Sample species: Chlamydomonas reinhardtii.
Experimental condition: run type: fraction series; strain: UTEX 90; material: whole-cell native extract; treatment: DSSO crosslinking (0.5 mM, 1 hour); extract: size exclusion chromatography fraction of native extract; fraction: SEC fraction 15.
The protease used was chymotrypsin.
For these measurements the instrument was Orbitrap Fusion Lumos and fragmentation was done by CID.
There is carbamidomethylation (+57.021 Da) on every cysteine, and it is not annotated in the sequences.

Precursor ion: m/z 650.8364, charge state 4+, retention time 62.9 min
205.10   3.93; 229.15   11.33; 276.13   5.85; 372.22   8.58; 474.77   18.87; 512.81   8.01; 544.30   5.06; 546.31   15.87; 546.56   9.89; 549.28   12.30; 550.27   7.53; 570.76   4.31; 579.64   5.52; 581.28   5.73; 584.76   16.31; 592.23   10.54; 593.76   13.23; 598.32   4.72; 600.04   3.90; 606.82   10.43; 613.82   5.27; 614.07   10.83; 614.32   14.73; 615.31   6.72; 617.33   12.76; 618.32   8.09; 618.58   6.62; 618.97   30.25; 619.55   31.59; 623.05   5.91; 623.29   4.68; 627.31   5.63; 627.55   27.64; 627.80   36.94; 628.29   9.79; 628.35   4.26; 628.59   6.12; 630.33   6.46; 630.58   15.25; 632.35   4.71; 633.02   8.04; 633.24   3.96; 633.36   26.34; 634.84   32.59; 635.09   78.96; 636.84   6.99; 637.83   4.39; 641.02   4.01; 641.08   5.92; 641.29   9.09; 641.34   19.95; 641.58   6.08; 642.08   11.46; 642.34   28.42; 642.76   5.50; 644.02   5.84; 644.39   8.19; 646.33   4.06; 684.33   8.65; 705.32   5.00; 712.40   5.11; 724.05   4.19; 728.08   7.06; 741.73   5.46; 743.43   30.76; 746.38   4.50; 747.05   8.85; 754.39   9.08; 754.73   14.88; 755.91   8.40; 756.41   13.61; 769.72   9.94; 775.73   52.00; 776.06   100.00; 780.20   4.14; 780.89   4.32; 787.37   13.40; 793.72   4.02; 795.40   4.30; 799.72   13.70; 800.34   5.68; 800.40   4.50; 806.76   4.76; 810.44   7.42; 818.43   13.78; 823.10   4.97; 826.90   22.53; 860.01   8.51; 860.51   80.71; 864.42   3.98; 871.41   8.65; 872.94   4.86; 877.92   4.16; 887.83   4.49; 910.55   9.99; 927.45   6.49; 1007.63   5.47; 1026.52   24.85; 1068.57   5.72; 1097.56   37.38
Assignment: FKSSREELM(+15.99)KDIGDLSKKISGSE [0.90]
PTMs: oxidation on M9
Formula: C110H186N30O40S
Theoretical neutral mass: 2599.3163 Da
Explained intensity: 29%
Bond coverage: 6 of 22
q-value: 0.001
Protein: Cyanobacterial aminoacyl-tRNA synthetase CAAD domain-containing protein (CHLRE_05g233950v5, A0A2K3DRS1)
Neutral mass: 2599.316 Da
Stretches of unproven order: S3-E7, L8-D11, I12-D14, L15-S22
Annotated peaks:
776.06 → y21³⁺+i
635.09 → prec-CH4SO⁴⁺+i
775.73 → y21³⁺
634.84 → prec-CH4SO⁴⁺
826.90 → b14²⁺
474.77 → y9²⁺
614.32 → y22⁴⁺+i
818.43 → b22³⁺
617.33 → y12²⁺
614.07 → y22⁴⁺
684.33 → b11²⁺
579.64 → y16³⁺
646.33 → prec-H2O⁴⁺
864.42 → b7